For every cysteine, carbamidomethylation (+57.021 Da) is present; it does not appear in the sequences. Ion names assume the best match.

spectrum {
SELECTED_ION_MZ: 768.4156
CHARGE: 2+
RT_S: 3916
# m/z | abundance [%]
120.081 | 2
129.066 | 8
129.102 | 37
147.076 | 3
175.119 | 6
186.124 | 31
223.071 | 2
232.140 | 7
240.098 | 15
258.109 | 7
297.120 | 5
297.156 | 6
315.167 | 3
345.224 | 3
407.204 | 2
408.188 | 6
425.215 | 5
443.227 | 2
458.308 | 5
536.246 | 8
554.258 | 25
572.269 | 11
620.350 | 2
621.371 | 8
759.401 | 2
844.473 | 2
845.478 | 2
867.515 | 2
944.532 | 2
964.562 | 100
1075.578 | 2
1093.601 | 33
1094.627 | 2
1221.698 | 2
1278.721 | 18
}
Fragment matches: y1 (175.119) | y2 (232.140) | y3 (345.224) | y4 (458.308) | y5 (621.371) | y7 (867.515) | y8 (964.562) | y9 (1093.601) | y10 (1221.698) | y11 (1278.721) | b2 (258.109) | b4 (443.227) | b5 (572.269) | b2-H2O (240.098) | b3-H2O (297.120) | b4-H2O (425.215) | b5-H2O (554.258) | internal GK (186.124) | internal GKE-H2O (297.156) | internal GKE (315.167) | immonium F (120.081)
Potential peptides: {"EQGKEPVFYLIGR": "secure"}
Mods: none; Chemical formula: C71H110N18O20; Calculated mass: 1534.8144 Da; Error: +1.5 ppm; Intensity explained: 78%; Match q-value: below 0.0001; Observed mass: 1534.817 Da; Order taken from the database: E1-Q2, V7-F8

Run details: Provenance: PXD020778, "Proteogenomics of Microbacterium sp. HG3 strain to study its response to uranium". Source species: Microbacterium sp. Experimental condition: strain: HG3. The digesting enzyme was trypsin. Analysis was carried out on Q Exactive HF.